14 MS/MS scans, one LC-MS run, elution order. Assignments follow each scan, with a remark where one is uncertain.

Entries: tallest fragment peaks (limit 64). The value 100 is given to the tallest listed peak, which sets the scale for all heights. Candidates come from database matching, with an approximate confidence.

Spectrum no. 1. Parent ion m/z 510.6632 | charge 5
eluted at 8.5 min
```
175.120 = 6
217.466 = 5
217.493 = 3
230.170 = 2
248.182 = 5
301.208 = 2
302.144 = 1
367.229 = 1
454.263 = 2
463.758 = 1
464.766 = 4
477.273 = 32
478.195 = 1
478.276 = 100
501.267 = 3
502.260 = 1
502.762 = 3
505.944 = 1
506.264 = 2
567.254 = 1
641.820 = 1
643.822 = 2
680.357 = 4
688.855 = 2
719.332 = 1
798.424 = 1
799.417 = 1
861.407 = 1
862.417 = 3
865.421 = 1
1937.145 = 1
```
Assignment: no confident match

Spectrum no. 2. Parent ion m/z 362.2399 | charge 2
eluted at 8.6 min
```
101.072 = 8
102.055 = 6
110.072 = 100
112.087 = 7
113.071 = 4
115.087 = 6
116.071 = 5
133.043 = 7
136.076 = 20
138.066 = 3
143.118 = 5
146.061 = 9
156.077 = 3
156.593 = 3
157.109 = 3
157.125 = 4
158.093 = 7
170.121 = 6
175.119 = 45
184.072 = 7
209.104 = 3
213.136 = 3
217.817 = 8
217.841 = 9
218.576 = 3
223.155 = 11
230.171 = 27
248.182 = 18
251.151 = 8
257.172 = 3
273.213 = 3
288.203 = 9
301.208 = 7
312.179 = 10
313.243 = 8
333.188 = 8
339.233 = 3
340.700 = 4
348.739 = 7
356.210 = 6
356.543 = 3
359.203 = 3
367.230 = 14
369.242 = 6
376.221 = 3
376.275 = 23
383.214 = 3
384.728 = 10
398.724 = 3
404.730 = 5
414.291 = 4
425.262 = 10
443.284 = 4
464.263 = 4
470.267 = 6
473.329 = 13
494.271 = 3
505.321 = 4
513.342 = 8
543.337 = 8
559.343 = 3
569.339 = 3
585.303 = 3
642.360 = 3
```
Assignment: no reliable match

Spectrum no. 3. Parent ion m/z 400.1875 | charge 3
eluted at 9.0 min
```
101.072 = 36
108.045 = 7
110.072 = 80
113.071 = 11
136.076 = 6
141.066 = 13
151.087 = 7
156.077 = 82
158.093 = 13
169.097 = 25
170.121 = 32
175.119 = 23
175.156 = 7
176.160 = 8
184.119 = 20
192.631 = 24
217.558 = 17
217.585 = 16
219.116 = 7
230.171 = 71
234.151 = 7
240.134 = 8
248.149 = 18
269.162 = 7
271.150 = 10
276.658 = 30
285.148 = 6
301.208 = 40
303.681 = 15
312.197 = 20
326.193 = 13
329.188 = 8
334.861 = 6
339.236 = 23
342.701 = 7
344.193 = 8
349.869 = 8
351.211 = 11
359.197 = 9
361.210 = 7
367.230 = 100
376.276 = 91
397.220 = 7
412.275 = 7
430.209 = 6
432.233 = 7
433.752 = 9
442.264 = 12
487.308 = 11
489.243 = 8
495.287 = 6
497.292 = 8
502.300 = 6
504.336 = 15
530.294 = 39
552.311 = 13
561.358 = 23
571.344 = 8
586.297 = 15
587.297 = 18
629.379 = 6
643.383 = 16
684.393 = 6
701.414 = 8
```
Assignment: no reliable match

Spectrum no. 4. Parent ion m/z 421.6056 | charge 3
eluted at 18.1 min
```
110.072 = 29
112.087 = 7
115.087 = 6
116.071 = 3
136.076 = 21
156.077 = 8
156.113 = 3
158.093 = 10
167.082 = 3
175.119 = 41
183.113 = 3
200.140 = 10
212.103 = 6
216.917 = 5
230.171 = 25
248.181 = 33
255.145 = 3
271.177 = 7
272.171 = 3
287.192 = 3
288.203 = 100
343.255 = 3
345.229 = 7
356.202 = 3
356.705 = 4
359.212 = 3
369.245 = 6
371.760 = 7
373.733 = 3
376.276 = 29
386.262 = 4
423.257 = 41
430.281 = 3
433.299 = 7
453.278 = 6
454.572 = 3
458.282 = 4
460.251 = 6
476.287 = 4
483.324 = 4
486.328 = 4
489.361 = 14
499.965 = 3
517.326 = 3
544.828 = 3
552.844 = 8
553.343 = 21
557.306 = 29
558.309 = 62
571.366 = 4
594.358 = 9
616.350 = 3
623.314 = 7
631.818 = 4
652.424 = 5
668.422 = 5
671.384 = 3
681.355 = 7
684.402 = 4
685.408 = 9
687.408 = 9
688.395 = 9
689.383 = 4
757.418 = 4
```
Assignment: [TMT6plex]-RFPSGIK[TMT6plex] (possible, 50%)
Identified fragments:
mz,ion
376.276,y1
489.361,y2
359.212,b4 2+
757.418,b5-NH3
112.087,immonium R-NH3
230.171,whole tag

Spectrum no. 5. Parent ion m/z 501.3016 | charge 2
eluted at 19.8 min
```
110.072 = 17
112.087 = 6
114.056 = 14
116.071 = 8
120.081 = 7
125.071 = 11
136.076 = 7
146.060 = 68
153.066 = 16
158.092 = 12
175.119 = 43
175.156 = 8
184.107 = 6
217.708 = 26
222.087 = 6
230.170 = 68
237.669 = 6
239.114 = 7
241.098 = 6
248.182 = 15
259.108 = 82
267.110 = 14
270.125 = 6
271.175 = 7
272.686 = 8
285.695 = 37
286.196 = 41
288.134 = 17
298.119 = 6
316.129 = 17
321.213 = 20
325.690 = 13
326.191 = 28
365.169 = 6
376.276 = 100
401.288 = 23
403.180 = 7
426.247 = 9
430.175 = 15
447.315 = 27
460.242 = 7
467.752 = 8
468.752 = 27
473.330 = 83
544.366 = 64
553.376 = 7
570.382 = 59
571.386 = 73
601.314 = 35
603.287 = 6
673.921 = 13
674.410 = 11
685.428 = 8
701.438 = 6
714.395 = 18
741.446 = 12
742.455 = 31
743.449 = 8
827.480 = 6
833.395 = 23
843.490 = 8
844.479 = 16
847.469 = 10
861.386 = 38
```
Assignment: unidentified

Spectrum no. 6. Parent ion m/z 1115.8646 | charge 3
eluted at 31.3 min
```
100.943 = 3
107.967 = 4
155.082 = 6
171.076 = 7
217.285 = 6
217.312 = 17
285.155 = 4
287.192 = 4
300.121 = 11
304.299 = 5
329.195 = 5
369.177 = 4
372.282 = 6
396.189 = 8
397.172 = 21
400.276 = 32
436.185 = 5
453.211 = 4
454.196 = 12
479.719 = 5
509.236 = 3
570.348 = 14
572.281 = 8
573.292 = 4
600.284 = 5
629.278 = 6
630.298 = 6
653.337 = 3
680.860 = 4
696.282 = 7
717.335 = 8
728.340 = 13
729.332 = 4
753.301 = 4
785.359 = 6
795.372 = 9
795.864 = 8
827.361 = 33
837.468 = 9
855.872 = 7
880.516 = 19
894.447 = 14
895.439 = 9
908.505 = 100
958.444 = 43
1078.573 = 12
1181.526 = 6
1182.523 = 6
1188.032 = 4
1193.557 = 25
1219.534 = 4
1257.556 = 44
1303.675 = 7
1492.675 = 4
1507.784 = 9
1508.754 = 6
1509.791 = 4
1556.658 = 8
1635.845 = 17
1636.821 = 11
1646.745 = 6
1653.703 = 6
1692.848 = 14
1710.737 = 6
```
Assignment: no peptide assigned

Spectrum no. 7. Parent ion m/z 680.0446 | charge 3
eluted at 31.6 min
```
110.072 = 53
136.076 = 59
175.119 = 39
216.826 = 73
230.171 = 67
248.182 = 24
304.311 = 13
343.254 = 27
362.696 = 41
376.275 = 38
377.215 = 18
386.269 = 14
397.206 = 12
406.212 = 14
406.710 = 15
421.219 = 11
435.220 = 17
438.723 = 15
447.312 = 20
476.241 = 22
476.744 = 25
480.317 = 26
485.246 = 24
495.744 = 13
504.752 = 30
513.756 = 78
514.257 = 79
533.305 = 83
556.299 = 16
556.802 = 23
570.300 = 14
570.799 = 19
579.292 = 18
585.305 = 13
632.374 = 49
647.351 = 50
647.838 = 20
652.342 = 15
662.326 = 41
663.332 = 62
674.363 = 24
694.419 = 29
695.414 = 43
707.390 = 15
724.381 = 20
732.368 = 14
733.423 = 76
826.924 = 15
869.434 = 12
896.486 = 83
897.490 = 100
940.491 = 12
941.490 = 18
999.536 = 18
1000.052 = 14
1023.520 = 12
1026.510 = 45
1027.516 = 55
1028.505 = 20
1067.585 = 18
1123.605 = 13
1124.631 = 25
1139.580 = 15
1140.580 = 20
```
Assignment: not identified

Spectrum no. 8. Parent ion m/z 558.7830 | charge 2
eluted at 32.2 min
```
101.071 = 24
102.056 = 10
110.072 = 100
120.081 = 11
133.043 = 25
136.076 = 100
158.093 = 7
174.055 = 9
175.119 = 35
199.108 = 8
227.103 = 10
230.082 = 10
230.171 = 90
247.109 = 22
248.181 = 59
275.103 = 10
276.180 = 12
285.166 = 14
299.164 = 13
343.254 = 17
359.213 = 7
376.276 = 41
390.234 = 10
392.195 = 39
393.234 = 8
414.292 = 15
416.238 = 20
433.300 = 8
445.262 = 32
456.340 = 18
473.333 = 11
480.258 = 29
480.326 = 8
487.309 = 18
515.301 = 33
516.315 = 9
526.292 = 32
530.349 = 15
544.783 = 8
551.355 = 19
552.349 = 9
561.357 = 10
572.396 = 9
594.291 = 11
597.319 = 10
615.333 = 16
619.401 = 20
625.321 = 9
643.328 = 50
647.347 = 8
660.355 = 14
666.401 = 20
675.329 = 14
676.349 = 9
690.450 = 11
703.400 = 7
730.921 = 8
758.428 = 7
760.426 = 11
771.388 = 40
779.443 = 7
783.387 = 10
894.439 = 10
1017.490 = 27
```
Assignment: no reliable match

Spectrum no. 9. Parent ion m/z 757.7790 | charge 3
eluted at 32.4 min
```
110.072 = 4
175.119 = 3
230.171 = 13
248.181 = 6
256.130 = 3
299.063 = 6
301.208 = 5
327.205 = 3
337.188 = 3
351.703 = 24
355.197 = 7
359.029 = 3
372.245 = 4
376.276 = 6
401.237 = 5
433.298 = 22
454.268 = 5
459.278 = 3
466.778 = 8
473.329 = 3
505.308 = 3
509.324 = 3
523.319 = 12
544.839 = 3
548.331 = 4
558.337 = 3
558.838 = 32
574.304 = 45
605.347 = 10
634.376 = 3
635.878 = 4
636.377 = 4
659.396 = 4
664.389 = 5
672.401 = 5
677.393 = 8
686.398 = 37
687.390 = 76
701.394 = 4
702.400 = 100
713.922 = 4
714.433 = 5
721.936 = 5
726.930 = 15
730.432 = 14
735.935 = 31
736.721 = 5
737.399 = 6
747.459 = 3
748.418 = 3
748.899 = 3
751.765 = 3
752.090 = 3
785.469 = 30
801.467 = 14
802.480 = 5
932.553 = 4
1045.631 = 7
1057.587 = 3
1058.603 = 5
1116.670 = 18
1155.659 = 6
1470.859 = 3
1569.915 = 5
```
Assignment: [TMT6plex]-SK[TMT6plex]EEIAPGTVVPGDGK[TMT6plex] (confident, 99%)
Calculated monoisotopic mass: 2270.3090 Da
Identified fragments:
mz,ion
376.276,y1
433.298,y2
548.331,y3
605.347,y4
702.400,y5
351.703,y5 2+
801.467,y6
401.237,y6 2+
1058.603,y9
1155.659,y10
932.553,b4
466.778,b4 2+
1045.631,b5
523.319,b5 2+
1116.670,b6
558.838,b6 2+
635.878,b8 2+
686.398,b9 2+
1470.859,b10
735.935,b10 2+
1569.915,b11
785.469,b11 2+
677.393,b9-H2O 2+
726.930,b10-H2O 2+
256.130,int(PGT)
355.197,int(PGTV)
454.268,int(PGTVV)
230.171,whole tag
636.377,b8 2+ isotope

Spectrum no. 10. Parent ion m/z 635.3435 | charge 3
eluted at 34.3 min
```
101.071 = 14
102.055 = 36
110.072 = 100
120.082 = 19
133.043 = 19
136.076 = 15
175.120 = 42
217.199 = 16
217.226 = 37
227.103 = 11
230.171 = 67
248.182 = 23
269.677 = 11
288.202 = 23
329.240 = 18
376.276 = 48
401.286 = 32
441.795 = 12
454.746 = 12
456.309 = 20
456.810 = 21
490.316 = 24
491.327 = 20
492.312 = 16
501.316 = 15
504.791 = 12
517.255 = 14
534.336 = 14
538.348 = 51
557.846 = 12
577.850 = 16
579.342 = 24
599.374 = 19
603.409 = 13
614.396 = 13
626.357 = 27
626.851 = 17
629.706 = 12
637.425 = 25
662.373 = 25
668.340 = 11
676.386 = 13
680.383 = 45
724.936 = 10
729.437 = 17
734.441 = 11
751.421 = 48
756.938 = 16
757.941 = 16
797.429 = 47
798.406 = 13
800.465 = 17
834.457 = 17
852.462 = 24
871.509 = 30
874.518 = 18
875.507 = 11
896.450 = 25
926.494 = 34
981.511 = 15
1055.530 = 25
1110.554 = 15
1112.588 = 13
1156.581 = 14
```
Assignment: unassigned

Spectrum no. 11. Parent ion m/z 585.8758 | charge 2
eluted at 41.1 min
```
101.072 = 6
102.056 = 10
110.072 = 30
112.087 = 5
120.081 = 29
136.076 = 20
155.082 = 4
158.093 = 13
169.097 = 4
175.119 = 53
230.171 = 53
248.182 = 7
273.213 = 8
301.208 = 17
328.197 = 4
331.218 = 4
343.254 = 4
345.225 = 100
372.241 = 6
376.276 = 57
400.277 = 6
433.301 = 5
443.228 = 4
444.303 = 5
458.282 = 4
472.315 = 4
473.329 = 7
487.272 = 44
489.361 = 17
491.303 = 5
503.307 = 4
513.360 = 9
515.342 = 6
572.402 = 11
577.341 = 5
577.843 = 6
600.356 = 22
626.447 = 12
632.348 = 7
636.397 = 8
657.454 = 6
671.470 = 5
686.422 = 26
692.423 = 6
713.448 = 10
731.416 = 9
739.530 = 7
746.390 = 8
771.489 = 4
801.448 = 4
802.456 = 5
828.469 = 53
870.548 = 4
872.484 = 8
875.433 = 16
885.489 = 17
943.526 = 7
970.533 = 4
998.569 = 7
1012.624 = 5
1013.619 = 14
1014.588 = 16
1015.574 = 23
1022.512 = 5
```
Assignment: [TMT6plex]-AVLLLQER (likely, 70%)
Identified fragments:
mz,ion
175.119,y1
870.548,y7
301.208,b1
400.277,b2
513.360,b3
626.447,b4
739.530,b5
158.093,y1-NH3
273.213,a1
101.072,immonium Q
102.056,immonium E
112.087,immonium R-NH3
230.171,whole tag
Probably co-isolated: [TMT6plex]-AADIIDGLR [z=2] - y3 345.225, b3 487.272, b4 600.356, y6 686.422, y7 801.448, b6 828.469, y8 872.484, b7 885.489, b8 998.569

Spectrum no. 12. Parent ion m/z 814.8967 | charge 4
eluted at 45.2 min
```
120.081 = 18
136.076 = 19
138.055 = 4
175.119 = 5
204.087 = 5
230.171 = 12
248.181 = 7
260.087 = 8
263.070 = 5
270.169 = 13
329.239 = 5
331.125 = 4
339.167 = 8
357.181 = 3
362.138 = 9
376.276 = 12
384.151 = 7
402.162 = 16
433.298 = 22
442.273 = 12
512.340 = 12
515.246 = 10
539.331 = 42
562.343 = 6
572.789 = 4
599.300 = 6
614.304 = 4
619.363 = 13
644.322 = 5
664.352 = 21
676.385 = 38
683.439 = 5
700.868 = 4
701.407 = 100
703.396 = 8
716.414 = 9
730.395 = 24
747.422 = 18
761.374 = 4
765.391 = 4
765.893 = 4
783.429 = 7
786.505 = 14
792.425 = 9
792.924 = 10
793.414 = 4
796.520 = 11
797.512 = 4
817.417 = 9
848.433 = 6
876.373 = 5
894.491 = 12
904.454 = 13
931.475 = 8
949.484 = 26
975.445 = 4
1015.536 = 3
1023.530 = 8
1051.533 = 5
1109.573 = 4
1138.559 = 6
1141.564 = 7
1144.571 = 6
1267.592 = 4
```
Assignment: no peptide assigned

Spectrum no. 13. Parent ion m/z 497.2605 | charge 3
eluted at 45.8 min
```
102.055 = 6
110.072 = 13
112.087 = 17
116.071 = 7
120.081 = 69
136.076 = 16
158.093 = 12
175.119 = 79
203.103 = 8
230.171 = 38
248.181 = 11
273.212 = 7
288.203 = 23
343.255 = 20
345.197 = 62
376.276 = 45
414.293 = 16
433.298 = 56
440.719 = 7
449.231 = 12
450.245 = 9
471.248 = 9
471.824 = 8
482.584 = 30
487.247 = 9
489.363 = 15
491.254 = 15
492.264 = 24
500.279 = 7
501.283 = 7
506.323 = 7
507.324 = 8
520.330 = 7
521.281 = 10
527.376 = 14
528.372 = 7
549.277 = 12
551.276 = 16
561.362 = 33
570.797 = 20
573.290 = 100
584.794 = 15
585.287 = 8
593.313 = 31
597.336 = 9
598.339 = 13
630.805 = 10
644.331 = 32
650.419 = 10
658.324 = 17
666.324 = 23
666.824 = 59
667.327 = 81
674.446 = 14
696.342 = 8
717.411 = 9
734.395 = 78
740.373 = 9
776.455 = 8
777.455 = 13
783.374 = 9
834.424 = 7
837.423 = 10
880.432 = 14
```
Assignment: unidentified

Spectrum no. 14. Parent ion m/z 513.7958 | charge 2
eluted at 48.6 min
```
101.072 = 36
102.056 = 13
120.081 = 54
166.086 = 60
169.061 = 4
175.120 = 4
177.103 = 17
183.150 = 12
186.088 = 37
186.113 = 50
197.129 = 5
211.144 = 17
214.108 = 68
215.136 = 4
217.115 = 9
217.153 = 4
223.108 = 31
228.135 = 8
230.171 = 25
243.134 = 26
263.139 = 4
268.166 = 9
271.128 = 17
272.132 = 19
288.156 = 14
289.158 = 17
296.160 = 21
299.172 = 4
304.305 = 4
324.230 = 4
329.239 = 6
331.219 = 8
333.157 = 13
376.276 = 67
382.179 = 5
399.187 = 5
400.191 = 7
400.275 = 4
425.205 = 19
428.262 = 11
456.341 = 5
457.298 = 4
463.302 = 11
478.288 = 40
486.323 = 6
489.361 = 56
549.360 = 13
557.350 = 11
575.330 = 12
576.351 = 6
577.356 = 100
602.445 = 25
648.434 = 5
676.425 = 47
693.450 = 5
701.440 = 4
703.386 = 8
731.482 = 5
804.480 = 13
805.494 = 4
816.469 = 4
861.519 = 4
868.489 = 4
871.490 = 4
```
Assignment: not identified

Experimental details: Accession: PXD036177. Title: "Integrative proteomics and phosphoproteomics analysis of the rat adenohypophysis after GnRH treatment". The sample under study is from Rattus norvegicus. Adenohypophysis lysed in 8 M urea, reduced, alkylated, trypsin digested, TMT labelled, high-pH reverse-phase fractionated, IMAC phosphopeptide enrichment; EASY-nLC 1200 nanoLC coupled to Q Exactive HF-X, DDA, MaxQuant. Recorded for this sample: material: adenohypophysis; multiplexed conditions: negative control and GnRH (gonadorelin) treated. The protease here was trypsin. The experiment used HCD for fragmentation.